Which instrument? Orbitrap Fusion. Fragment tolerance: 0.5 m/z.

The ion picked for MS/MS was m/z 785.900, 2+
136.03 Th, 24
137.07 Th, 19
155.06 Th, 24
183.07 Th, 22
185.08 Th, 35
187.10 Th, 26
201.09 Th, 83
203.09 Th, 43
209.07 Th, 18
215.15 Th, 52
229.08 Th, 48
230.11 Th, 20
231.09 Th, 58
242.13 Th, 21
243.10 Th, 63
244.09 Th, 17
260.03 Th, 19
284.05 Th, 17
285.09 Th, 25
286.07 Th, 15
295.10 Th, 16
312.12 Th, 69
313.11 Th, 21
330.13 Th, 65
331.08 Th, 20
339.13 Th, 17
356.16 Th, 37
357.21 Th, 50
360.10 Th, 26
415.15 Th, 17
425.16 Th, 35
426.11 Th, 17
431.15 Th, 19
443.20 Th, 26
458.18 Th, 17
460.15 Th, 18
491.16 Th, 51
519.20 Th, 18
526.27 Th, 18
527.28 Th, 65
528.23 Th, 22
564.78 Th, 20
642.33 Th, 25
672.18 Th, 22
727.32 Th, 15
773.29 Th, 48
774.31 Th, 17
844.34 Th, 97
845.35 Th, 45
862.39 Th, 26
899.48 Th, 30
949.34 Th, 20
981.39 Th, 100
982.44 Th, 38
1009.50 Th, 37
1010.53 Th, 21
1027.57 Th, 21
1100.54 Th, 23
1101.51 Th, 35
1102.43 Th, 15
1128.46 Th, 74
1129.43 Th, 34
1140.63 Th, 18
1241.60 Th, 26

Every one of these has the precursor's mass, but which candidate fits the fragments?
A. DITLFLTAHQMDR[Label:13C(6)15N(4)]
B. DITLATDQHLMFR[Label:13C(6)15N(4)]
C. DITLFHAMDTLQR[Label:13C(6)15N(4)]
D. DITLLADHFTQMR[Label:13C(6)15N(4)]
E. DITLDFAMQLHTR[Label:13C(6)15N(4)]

Answer: C, DITLFHAMDTLQR[Label:13C(6)15N(4)].

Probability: 0.99
Explained peaks: y8 (981.39), y7 (844.34), a2 (201.09), y9 (1128.46), b3-18 (312.12), b3 (330.13), y4 (527.28), y8^2+ (491.16), b2 (229.08), y6 (773.29), y7 isotope (845.35), y8 isotope (982.44), b4-18 (425.16), y1 (185.08), y9 isotope (1129.43), b4 (443.20), y10 (1241.60), y5 (642.33), y4 isotope (528.23), y2 (313.11), y9^2+ (564.78), a4 (415.15), y6 isotope (774.31), y2-18 (295.10), b6 (727.32)